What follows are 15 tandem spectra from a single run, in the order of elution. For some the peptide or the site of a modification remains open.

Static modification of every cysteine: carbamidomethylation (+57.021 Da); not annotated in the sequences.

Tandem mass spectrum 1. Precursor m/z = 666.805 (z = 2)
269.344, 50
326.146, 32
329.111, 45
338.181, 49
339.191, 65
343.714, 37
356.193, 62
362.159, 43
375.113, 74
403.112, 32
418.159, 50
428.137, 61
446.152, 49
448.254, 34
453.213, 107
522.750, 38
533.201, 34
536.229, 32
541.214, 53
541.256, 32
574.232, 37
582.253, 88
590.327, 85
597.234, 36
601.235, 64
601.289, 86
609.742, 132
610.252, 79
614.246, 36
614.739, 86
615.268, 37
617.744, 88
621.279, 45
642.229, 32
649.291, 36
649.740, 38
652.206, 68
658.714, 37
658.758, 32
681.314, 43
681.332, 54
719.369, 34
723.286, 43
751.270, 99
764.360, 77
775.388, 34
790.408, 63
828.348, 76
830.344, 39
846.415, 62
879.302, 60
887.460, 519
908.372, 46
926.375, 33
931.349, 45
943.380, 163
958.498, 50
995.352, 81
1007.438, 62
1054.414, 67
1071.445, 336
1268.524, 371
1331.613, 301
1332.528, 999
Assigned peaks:
b4 375.113
a5 418.159
b5 446.152
y4 448.254
y6 590.327
b7 614.246
y7 719.369
y8 790.408
y9 887.460
y10 958.498
Match: N(deam)GSDAPAEAATATR [0.80]
Neutral mass: 1331.595 Da

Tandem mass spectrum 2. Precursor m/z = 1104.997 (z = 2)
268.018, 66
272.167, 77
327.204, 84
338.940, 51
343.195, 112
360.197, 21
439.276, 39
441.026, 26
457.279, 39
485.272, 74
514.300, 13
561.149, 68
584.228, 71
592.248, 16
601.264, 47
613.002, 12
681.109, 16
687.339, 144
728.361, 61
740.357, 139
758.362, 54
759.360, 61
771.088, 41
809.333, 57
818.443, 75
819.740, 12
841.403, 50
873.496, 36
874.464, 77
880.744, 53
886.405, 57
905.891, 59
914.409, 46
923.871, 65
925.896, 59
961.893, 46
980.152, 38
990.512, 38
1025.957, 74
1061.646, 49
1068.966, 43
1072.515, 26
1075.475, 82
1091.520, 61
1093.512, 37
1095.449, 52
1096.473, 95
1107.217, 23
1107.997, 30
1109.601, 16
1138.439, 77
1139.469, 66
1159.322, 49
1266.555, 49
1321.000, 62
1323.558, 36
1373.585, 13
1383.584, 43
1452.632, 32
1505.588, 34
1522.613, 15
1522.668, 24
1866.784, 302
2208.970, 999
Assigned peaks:
internal-ALAA 327.204
b4 343.195
y3 360.197
a6 457.279
b6 485.272
b8 687.339
b9-H2O 740.357
b9 758.362
y20²⁺ 1025.957
prec-NH3²⁺ 1096.473
y11 1266.555
y12 1323.558
y14 1522.668
y18 1866.784
prec 2208.970
Match: SALAAAN(deam)SAQGQGDEYDQAANR [0.80]
Neutral mass: 2207.979 Da

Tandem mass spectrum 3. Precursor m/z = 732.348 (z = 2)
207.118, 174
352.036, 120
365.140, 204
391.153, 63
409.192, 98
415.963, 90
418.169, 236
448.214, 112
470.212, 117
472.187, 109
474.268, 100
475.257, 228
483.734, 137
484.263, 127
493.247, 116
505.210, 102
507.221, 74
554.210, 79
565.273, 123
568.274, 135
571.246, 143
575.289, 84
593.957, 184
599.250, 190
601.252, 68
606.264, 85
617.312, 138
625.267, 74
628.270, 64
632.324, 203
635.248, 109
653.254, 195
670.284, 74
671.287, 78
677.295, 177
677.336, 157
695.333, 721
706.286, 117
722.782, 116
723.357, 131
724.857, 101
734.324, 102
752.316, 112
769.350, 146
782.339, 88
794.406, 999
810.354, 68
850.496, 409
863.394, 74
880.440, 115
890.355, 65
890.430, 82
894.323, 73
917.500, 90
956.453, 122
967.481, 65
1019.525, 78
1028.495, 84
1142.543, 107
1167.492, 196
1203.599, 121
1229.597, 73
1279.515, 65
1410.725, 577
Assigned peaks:
b4-H2O 418.169
y4 475.257
b5 599.250
b6-NH3 653.254
b6 670.284
y6 695.333
b7-NH3 752.316
b7 769.350
y7 794.406
y9 1028.495
y10 1142.543
y11 1229.597
Match: AYSNYAVGYN(deam)NVK [0.45]; or AYSNYAVGYNN(deam)VK [0.45]
The peaks do not settle the modification site.
Neutral mass: 1462.681 Da

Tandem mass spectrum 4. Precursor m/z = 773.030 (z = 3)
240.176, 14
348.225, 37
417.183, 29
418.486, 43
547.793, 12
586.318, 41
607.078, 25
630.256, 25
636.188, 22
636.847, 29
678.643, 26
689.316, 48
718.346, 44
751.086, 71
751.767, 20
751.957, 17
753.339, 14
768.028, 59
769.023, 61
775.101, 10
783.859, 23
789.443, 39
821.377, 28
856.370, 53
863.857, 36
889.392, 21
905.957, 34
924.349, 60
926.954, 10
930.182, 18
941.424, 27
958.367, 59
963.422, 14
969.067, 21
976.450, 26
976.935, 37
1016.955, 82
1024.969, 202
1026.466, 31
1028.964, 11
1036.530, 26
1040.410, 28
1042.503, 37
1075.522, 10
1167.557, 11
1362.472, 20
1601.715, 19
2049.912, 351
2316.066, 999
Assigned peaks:
y6 821.377
y18²⁺ 976.450
y19²⁺ 1024.969
prec 2316.066
Match: APVPADSNSGVGEKADEELM(ox)QR as its M+1 isotope [0.30]; or APVPADSN(deam)SGVGEKADEELM(ox)QR [0.15]
The 1 Da shift has two readings: isotope or deamidation.
Neutral mass: 2316.068 Da (M+1 peak)

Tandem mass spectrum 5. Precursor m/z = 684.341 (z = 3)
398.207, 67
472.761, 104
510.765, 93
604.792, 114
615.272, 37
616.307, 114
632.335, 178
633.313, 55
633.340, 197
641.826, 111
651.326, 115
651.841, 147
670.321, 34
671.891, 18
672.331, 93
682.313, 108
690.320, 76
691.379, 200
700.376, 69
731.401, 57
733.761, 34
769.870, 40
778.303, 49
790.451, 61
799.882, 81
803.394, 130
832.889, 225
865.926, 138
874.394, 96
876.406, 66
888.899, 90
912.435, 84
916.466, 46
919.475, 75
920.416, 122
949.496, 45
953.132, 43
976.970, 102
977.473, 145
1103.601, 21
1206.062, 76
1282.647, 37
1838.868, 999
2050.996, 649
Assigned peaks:
y9²⁺ 604.792
b11-NH3²⁺ 616.307
y6 803.394
y13²⁺ 832.889
b15-H2O²⁺ 865.926
y14²⁺ 876.406
y7 916.466
y15 1838.868
prec 2050.996
Match: VLSSQN(deam)GREYLLEEEQR [0.55]; or VLSSQ(deam)NGREYLLEEEQR [0.15]
The peaks do not settle the modification site.
Neutral mass: 2050.001 Da

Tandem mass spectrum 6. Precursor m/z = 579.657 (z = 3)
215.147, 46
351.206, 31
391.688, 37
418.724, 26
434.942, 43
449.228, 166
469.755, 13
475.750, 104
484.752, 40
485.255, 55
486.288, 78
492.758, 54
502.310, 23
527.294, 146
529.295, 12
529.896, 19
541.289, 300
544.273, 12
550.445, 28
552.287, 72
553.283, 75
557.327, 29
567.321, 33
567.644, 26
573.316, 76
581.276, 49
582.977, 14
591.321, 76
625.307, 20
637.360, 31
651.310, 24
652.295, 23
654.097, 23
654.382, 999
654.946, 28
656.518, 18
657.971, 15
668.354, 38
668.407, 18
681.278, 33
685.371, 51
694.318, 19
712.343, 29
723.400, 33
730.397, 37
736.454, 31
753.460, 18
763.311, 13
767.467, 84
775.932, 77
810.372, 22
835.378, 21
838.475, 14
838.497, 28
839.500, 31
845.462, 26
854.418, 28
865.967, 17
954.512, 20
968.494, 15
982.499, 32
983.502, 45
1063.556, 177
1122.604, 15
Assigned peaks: none
Match: no peptide assigned
Neutral mass: 1735.949 Da

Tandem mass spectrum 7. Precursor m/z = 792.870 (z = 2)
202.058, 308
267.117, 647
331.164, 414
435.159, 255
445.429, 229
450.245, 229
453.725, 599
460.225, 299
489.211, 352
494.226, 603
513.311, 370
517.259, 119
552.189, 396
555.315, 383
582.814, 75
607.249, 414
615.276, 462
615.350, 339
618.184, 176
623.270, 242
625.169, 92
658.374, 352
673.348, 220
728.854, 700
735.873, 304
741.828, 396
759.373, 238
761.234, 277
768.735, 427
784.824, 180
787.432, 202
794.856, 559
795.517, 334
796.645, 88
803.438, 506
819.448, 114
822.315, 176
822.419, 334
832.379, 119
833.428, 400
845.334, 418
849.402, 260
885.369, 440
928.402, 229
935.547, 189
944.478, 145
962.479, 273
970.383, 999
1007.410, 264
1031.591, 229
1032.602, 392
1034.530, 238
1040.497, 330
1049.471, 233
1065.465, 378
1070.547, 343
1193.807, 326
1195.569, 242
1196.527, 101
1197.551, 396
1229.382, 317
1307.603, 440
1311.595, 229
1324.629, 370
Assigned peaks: none
Match: no confident match
Neutral mass: 1583.725 Da

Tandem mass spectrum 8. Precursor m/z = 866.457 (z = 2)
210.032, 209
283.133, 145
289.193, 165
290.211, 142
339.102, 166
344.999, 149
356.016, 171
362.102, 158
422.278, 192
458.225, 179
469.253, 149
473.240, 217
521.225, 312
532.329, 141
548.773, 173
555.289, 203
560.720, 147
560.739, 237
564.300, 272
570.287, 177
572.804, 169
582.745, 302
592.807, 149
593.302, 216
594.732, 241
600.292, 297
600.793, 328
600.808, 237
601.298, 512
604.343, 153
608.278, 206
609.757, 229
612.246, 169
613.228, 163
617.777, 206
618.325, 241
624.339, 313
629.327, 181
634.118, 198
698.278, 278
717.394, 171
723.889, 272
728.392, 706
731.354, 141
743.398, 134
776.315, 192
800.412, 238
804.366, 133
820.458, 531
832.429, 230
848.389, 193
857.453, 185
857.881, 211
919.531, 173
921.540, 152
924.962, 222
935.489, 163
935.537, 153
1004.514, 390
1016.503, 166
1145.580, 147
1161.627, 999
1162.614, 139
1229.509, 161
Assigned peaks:
y4 532.329
b13²⁺ 600.793
b7 629.327
y6 717.394
b8 728.392
y7 832.429
prec-H2O²⁺ 857.453
y9 1004.514
Match: GSAAKDVVATDANPFLR [0.35]
Neutral mass: 1730.899 Da

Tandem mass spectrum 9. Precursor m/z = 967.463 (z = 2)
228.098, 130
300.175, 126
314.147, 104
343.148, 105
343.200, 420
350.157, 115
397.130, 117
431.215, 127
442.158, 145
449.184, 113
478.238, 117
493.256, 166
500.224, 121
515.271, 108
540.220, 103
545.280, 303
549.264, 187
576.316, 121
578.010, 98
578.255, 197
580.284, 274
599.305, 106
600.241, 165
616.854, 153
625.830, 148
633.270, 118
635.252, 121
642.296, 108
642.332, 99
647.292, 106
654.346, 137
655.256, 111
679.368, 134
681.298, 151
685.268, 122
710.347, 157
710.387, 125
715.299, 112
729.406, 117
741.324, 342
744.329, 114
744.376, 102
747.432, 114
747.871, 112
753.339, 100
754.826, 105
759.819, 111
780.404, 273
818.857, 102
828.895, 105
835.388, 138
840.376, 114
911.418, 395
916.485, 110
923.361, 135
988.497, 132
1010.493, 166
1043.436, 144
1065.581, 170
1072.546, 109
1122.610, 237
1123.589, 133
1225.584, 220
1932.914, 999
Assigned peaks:
b3 343.200
b5 545.280
y5 578.255
y6 741.324
y7 840.376
y8 911.418
y9 1010.493
y11 1225.584
prec 1932.914
Match: ITQMAYSQVAVYGMNEK as its M+1 isotope [0.99]
Chemical formula: C84H133N21O27S2 | Protein's organism: Chlamydomonas reinhardtii | Neutral mass: 1932.911 Da (M+1 peak)

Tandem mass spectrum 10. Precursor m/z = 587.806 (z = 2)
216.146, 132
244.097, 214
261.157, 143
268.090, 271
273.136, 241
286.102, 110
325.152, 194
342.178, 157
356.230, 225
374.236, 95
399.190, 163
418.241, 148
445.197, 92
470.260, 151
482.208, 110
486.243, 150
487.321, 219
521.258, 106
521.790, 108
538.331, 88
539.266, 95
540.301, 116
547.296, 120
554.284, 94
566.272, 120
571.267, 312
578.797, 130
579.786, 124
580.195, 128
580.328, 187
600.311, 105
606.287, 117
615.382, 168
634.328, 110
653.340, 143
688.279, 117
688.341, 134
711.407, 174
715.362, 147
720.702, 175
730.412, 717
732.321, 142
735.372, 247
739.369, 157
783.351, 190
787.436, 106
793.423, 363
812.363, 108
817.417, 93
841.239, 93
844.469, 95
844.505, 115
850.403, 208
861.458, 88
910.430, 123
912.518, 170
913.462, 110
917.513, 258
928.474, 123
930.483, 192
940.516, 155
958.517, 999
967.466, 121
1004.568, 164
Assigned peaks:
y2 261.157
y3-H2O 356.230
y3 374.236
b4 445.197
internal-LDQL 470.260
y4 487.321
prec-H2O²⁺ 578.797
y5 615.382
b6 688.279
y6 730.412
b7-H2O 783.351
y8-H2O 940.516
y8 958.517
Match: DTS(fo)LDQLLNK [0.70]
Neutral mass: 1173.597 Da

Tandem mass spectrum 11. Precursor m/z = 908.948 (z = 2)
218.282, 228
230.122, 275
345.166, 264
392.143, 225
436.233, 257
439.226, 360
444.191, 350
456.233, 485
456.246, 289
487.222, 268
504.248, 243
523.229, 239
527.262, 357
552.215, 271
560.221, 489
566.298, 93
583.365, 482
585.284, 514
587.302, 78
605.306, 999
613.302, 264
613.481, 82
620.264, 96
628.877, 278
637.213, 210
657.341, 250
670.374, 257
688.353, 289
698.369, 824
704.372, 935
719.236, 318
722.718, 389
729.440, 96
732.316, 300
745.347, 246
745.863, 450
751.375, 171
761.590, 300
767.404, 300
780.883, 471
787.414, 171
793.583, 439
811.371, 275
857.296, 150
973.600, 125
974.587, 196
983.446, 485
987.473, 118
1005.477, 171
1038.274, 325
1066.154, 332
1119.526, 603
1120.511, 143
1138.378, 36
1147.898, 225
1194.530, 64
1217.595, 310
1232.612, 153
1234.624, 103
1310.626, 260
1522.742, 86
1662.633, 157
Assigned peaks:
b4 456.246
b5 585.284
y5 605.306
a6 670.374
b6 698.369
y6 704.372
y12²⁺ 745.347
y8 1005.477
y9 1119.526
y10 1232.612
Match: VDLQEINN(deam)WVQAQMK [0.85]; or VDLQEIN(deam)NWVQAQMK [0.05]
The peaks do not settle the modification site.
Chemical formula: C79H125N21O26S | Protein's organism: Bos taurus | Neutral mass: 1815.881 Da

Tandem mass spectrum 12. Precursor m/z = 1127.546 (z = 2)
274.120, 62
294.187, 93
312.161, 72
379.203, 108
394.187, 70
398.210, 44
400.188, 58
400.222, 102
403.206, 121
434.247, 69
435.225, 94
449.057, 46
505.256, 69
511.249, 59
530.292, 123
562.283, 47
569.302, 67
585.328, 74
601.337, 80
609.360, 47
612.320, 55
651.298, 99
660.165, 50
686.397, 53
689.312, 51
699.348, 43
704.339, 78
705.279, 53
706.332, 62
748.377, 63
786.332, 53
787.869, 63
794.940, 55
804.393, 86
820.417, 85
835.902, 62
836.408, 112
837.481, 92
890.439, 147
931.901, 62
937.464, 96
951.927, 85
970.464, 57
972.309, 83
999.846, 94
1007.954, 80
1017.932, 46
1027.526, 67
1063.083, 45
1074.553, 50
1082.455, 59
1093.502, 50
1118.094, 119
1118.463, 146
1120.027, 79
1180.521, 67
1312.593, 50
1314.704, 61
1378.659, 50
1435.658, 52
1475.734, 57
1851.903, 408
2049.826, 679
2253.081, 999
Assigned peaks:
b4 403.206
b7 748.377
y15²⁺ 804.393
b9 890.439
b11 1074.553
y9 1093.502
y10 1180.521
y13 1435.658
y17 1851.903
Match: LAMSPFTAAAISN(deam)QTVQESMR [0.20]; or LAMSPFTAAAISNQTVQ(deam)ESMR [0.15]; or LAMSPFTAAAISNQ(deam)TVQESMR [0.15]
The peaks do not settle the modification site.
Neutral mass: 2253.077 Da

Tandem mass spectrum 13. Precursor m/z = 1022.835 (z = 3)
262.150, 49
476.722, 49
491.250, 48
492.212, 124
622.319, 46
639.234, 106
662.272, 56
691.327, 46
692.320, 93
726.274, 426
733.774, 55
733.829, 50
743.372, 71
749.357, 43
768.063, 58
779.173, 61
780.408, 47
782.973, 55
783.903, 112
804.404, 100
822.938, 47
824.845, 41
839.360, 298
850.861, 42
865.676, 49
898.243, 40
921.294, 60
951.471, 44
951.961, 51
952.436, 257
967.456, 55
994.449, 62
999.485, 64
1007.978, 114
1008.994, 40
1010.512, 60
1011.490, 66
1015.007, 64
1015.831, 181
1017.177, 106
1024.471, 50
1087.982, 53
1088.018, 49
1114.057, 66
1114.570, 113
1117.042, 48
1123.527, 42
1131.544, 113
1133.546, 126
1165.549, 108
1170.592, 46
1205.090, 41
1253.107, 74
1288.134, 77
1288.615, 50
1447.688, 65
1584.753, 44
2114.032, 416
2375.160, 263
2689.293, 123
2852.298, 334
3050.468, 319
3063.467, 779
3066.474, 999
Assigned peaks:
y2 262.150
y8²⁺ 476.722
b4 491.250
y4 492.212
y5 639.234
y6-CH4SO 662.272
b6 691.327
y6 726.274
b14-NH3²⁺ 783.903
b7 804.404
y7 839.360
y8 952.436
y17²⁺ 967.456
b18-NH3²⁺ 999.485
b18²⁺ 1007.978
y19²⁺ 1088.018
b20²⁺ 1114.057
b10-H2O 1114.570
y20²⁺ 1131.544
y10 1165.549
b21²⁺ 1170.592
y23²⁺ 1288.134
b19 2114.032
y21 2375.160
b24 2689.293
Match: VLYDAEISQIHQSVTDTNVILSM(ox)DN(deam)SR as its M+1 isotope [0.90]
Chemical formula: C129H209N35O49S | Protein's organism: Homo sapiens | Neutral mass: 3065.483 Da (M+1 peak)

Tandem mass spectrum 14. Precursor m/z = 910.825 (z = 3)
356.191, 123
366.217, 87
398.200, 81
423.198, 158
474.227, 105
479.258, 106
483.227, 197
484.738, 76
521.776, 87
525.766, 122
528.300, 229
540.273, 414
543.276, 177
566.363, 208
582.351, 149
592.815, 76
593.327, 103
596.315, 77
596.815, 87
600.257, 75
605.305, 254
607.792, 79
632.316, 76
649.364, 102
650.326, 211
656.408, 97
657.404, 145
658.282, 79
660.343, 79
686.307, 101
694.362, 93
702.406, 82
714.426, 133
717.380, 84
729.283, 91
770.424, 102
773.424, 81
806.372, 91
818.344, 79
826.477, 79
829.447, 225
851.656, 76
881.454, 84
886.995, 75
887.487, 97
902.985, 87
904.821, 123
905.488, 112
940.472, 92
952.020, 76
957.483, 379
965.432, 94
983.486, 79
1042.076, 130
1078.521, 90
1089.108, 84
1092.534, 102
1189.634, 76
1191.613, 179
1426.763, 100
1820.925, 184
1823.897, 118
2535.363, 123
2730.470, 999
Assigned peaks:
internal-GAIN 356.191
b4 423.198
b9-H2O²⁺ 474.227
b9²⁺ 483.227
b11²⁺ 596.315
b11²⁺ isotope 596.815
b6-H2O 632.316
b6 650.326
y6 657.404
y7 714.426
y15²⁺ 770.424
b15²⁺ 773.424
y8 829.447
b17²⁺ 886.995
prec-H2O³⁺ 904.821
y9-H2O 940.472
b9 965.432
b10 1078.521
y21-NH3²⁺ 1089.108
b11 1191.613
y14 1426.763
Match: GHLDNISNNLLIGAINIEN(deam)GKPN(deam)AVK [0.65]
Neutral mass: 2729.453 Da

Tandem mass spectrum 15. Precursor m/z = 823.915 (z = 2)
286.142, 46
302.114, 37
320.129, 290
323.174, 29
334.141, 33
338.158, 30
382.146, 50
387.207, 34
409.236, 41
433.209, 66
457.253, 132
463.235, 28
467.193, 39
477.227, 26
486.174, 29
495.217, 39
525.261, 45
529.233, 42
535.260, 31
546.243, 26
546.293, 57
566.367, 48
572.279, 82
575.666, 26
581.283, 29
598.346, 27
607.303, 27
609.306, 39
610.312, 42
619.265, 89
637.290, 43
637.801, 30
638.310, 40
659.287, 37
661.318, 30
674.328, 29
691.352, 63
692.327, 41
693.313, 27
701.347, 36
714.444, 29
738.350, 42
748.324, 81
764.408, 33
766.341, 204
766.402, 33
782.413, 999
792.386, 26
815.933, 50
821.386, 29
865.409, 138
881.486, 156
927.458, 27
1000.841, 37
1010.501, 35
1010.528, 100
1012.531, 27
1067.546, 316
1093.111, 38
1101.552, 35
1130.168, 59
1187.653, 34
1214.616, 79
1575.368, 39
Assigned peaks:
internal-GEV 286.142
b3-H2O 302.114
b3 320.129
internal-FGE 334.141
b4 433.209
y4 457.253
y5 572.279
a6 609.306
b6 637.290
a7 738.350
b7-H2O 748.324
b7 766.341
y14²⁺ 766.402
y7 782.413
b8 865.409
y8 881.486
y9 1010.528
y10 1067.546
y11 1214.616
Match: N(deam)GFLFGEVPIN(deam)GQPR [0.99]
Chemical formula: C75H111N19O23 | Neutral mass: 1645.815 Da

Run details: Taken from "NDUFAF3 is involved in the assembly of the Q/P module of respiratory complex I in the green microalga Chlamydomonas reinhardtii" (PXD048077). The sample comes from Chlamydomonas reinhardtii. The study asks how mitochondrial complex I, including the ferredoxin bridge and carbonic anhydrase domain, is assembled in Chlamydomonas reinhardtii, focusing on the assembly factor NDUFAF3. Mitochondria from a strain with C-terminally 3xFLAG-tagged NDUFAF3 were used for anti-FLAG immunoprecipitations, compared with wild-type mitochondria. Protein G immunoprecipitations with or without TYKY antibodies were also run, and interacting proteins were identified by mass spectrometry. Experimental condition: material: purified mitochondria; extract: immunoprecipitation eluate. The proteins were cleaved with trypsin. Mass spectrometer used: Q Exactive.